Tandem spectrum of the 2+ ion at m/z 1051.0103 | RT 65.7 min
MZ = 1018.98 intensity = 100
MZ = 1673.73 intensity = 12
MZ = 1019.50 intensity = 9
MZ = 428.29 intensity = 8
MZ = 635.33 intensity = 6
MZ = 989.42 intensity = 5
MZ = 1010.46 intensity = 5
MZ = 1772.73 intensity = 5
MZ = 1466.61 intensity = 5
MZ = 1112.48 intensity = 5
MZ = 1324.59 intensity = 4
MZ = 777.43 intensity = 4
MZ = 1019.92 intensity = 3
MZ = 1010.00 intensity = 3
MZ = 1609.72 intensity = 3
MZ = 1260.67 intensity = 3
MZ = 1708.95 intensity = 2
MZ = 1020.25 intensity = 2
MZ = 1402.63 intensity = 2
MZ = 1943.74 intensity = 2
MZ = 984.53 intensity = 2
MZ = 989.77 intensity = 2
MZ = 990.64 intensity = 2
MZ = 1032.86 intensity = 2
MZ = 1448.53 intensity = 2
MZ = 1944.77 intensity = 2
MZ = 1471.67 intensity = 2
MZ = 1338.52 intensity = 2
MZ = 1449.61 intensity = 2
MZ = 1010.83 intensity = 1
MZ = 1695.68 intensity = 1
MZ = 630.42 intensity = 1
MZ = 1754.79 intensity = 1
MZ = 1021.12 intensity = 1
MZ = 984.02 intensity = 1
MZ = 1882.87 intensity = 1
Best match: [+304.2071]-TNDQM[+15.9949]SDLVFSDVPGR (prob. 99%)
Elemental formula: C82[13C]7H142N22[15N]2O32S
Backbone bonds with an ion: 6 of 15
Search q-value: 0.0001
Order not shown by the fragments: T1-D3, Q4-D7, L8-V9, S11-D12, P14-R16
Fragment ions:
MZ = 1018.98 intensity = 100 annotation = n/a
MZ = 1673.73 intensity = 12 annotation = b12
MZ = 1019.50 intensity = 9 annotation = n/a
MZ = 428.29 intensity = 8 annotation = y4
MZ = 635.33 intensity = 6 annotation = b3
MZ = 989.42 intensity = 5 annotation = y9
MZ = 1010.46 intensity = 5 annotation = n/a
MZ = 1772.73 intensity = 5 annotation = b13
MZ = 1466.61 intensity = 5 annotation = y13
MZ = 1112.48 intensity = 5 annotation = b7
MZ = 1324.59 intensity = 4 annotation = b9
MZ = 777.43 intensity = 4 annotation = y7
MZ = 1019.92 intensity = 3 annotation = n/a
MZ = 1010.00 intensity = 3 annotation = n/a
MZ = 1609.72 intensity = 3 annotation = n/a
MZ = 1260.67 intensity = 3 annotation = n/a
MZ = 1708.95 intensity = 2 annotation = n/a
MZ = 1020.25 intensity = 2 annotation = n/a
MZ = 1402.63 intensity = 2 annotation = n/a
MZ = 1943.74 intensity = 2 annotation = n/a
MZ = 984.53 intensity = 2 annotation = n/a
MZ = 989.77 intensity = 2 annotation = n/a
MZ = 990.64 intensity = 2 annotation = n/a
MZ = 1032.86 intensity = 2 annotation = n/a
MZ = 1448.53 intensity = 2 annotation = n/a
MZ = 1944.77 intensity = 2 annotation = n/a
MZ = 1471.67 intensity = 2 annotation = b10
MZ = 1338.52 intensity = 2 annotation = n/a
MZ = 1449.61 intensity = 2 annotation = n/a
MZ = 1010.83 intensity = 1 annotation = n/a
MZ = 1695.68 intensity = 1 annotation = n/a
MZ = 630.42 intensity = 1 annotation = n/a
MZ = 1754.79 intensity = 1 annotation = b13-H2O
MZ = 1021.12 intensity = 1 annotation = n/a
MZ = 984.02 intensity = 1 annotation = n/a
MZ = 1882.87 intensity = 1 annotation = n/a

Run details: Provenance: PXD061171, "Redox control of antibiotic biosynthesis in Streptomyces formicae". Biological source: Streptomyces formicae. Sample details: material: whole-cell biomass; medium: SFM agar; time: 5 days growth. Digestion was done with trypsin. Instrument: Orbitrap Eclipse; fragmentation: CID. Fragment m/z values are accurate only to about 0.5.